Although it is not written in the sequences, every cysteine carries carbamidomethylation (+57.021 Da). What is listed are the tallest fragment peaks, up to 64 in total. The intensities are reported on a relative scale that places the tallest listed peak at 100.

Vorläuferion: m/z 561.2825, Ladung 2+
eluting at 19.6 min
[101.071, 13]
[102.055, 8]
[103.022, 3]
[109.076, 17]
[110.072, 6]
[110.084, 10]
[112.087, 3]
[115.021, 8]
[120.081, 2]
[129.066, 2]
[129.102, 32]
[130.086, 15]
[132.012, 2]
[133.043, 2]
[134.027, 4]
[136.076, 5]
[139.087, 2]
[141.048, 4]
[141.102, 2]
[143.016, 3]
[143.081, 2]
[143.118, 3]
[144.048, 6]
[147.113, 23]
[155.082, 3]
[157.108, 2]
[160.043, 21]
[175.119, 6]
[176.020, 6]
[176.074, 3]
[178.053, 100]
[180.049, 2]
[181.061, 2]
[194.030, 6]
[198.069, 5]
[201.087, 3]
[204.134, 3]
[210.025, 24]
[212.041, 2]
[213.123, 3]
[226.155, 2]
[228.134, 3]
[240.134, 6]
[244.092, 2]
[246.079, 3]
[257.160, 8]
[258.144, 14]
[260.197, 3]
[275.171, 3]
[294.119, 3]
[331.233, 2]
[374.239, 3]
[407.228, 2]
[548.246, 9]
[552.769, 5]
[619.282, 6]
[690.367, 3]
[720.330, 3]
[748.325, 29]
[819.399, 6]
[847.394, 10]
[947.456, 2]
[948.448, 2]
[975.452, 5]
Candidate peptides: {"RFEDAEVQK": 0.99}
PTMs: none
Elemental formula: C48H76N14O17
Calculated monoisotopic mass: 1120.5513 Da
Share of listed intensity explained: 39%
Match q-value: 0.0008
Precursor neutral mass: 1120.550 Da
Residues the ladder does not order: R1-D4
Interpreted peaks:
[101.071, 13] <imm. Q>
[102.055, 8] <imm. E>
[103.022, 3] <none>
[109.076, 17] <none>
[110.072, 6] <none>
[110.084, 10] <none>
[112.087, 3] <imm. R-17>
[115.021, 8] <none>
[120.081, 2] <imm. F>
[129.066, 2] <none>
[129.102, 32] <y1-18>
[130.086, 15] <y1-17>
[132.012, 2] <none>
[133.043, 2] <none>
[134.027, 4] <none>
[136.076, 5] <none>
[139.087, 2] <none>
[141.048, 4] <none>
[141.102, 2] <none>
[143.016, 3] <none>
[143.081, 2] <none>
[143.118, 3] <none>
[144.048, 6] <none>
[147.113, 23] <y1>
[155.082, 3] <none>
[157.108, 2] <none>
[160.043, 21] <none>
[175.119, 6] <none>
[176.020, 6] <none>
[176.074, 3] <none>
[178.053, 100] <none>
[180.049, 2] <none>
[181.061, 2] <none>
[194.030, 6] <none>
[198.069, 5] <none>
[201.087, 3] <none>
[204.134, 3] <none>
[210.025, 24] <none>
[212.041, 2] <none>
[213.123, 3] <none>
[226.155, 2] <none>
[228.134, 3] <none>
[240.134, 6] <none>
[244.092, 2] <none>
[246.079, 3] <none>
[257.160, 8] <y2-18>
[258.144, 14] <y2-17>
[260.197, 3] <none>
[275.171, 3] <y2>
[294.119, 3] <none>
[331.233, 2] <none>
[374.239, 3] <y3>
[407.228, 2] <none>
[548.246, 9] <b4>
[552.769, 5] <precursor-17(2+)>
[619.282, 6] <b5>
[690.367, 3] <none>
[720.330, 3] <a6>
[748.325, 29] <b6>
[819.399, 6] <a7>
[847.394, 10] <b7>
[947.456, 2] <a8>
[948.448, 2] <none>
[975.452, 5] <b8>

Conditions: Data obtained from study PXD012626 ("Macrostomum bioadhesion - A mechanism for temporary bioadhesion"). Sampled organism(s): Macrostomum lignano. Sample conditions: strain: DV1; material: adhesive footprints. The protease used was trypsin. The fragmentation method was HCD, and the measurements were made on Q Exactive.